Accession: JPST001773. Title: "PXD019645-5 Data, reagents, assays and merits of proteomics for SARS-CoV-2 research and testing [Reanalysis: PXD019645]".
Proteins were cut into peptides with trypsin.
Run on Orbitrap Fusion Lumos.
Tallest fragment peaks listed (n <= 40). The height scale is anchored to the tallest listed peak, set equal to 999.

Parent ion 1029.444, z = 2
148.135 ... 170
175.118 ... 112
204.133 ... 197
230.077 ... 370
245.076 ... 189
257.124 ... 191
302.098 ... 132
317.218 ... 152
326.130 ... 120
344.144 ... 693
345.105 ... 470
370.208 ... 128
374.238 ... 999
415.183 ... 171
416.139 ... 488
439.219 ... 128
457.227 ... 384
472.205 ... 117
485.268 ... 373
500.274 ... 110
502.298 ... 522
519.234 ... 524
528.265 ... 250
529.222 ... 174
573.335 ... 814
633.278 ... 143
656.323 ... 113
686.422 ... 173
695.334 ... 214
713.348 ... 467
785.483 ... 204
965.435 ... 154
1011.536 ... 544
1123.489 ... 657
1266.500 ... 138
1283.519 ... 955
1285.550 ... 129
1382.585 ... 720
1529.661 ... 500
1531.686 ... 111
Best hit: NDDALFVC[+57.0215]GTNAFNPSC[+57.0215]R
Assignment confidence: firm, 99%
Lower-ranked matches: -
Chemical formula: C85H128N26O30S2
Matched intensity: 43%
Bond coverage: 11 of 17
Order not fixed by the main ion series: N1-D2, G9-T10, N11-F13, P15-C17
Marked peaks: y11 (1283.519); y12 (1382.585); y10 (1123.489); y4 (519.234); y13 (1529.661); b4 (416.139); b3 (345.105); b2 (230.077); b5 (529.222); internal-DDAL (415.183); y8 (965.435); y5 (633.278); y11-NH3 (1266.500); internal-DDA (302.098); y1 (175.118)